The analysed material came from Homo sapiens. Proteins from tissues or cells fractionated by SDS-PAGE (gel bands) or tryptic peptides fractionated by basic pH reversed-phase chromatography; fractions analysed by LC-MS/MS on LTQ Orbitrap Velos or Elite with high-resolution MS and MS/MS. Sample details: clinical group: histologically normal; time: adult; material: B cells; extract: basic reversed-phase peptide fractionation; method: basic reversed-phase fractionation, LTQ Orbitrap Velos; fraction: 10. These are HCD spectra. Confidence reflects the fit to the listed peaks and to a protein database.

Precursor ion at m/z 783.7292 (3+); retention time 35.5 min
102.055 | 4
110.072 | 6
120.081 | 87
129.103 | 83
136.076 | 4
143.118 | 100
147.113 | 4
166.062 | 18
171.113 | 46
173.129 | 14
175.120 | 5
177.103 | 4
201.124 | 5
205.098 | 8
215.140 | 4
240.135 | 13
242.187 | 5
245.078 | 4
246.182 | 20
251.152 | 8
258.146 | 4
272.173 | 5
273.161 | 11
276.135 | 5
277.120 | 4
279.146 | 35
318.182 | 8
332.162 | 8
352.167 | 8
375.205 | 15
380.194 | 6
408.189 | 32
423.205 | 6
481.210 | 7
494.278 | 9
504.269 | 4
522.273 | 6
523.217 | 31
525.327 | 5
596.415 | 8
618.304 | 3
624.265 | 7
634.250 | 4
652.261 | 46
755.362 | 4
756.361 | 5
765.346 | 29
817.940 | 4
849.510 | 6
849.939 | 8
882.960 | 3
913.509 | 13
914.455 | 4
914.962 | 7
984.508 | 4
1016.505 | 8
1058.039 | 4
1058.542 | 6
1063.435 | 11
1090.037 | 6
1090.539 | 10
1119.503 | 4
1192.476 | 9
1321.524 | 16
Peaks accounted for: {"y1 +R": 175.120, "y2 +P": 272.173, "y4 +PR": 525.327, "y8": 913.509, "y16++": 849.939, "y17++ +E": 914.455, "y19++ +GF": 1016.505, "y20++ +F": 1090.037, "b2 +AV": 171.113, "b3 +F": 318.182, "b4 +G": 375.205, "b5 +F": 522.273, "y8-CH4SO": 849.510, "y16-CH4SO++": 817.940, "y19-CH4SO++": 984.508, "y20-CH4SO++": 1058.039, "a2": 143.118, "a5": 494.278, "internal M[Oxidation]AL": 332.162, "internal FGF": 352.167, "internal FGFE": 481.210, "immonium E": 102.055, "immonium F": 120.081, "y17++ isotope": 914.962, "y20-CH4SO++ isotope": 1058.542, "y20++ isotope": 1090.539}
Top candidate: AVFGFETSEAKGPDGM[Oxidation]ALPRPR
Conf.: 90%
Formula: C103H161N29O32S | Calculated monoisotopic mass: 2348.1583 Da | Precursor mass error: +3.2 ppm | Explained intensity: 45% | Backbone bonds with an ion: 9 of 21 | Source protein: Major vault protein (MVP, Q14764) | Measured neutral mass: 2348.166 Da | Order not fixed by the main ion series: A1-V2, T7-D14, G15-L18, P19-R20